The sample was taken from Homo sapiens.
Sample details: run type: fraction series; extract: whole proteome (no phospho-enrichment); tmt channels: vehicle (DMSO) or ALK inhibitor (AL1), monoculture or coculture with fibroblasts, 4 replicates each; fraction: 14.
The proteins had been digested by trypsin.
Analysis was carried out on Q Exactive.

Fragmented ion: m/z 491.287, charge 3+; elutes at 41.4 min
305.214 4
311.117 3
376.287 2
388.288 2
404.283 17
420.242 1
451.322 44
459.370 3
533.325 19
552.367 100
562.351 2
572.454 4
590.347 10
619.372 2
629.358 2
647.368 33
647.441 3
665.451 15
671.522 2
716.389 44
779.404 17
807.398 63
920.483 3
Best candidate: (tmtpro)-VEGGC(cam)LTK(tmtpro)
Estimated confidence: 50%
Close rivals: (tmtpro)-VEGGC(cam)ITK(tmtpro) (50%)
Peak annotations under the best match: 552.37 y2, 807.40 b5, 451.32 y1, 647.37 b4, 533.33 b2, 404.28 b1, 779.40 a5, 665.45 y3, 590.35 b3, 305.21 whole tag, 647.44 y3-H2O, 920.48 b6, 376.29 a1, 629.36 b4-H2O, 619.37 a4, 562.35 a3